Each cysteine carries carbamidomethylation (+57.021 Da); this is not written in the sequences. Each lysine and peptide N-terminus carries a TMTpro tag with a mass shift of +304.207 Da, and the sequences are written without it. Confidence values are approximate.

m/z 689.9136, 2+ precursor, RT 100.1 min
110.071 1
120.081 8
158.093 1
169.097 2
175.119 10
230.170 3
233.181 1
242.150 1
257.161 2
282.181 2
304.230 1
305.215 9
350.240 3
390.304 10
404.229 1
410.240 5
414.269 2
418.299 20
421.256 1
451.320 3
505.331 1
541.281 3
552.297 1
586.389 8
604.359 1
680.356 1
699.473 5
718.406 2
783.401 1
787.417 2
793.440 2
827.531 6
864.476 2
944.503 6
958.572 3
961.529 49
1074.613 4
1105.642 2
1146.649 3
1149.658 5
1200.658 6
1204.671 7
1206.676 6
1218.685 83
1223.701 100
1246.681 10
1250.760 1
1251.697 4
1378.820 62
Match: LPALQMFVR (99%)
Chemical formula: C58[13C]7H108N14[15N]2O14S | Calculated monoisotopic mass: 1377.8127 Da | Precursor error: -0.1 ppm | Source protein: 55 kDa erythrocyte membrane protein (Mpp1, Q6F6B2) | Protein's organism: Rattus norvegicus | Measured neutral mass: 1377.813 Da
Peak assignments: y1 at 175.119; y3 at 421.256; y4 at 552.297; y5 at 680.356; y6 at 793.440; y7 at 864.476; y8 at 961.529; b1 at 418.299; b3 at 586.389; b4 at 699.473; b5 at 827.531; b6 at 958.572; b7 at 1105.642; y1-NH3 at 158.093; y2-NH3 at 257.161; y3-NH3 at 404.229; y8-NH3 at 944.503; a1 at 390.304; p at 1378.820; internal PAL at 282.181; internal PALQ at 410.240; internal PALQM at 541.281; Imm-F at 120.081; tag ion at 305.215

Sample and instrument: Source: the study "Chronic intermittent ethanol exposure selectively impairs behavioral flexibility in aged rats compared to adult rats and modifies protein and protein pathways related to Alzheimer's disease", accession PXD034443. Derived from Rattus norvegicus. Conditions of this sample: material: hippocampus; time: young adult (8 weeks old at start); tmt mix: ethanol gavage and water gavage rats; fraction: 4. Peptides were generated by digestion with trypsin. MS used: Q Exactive HF.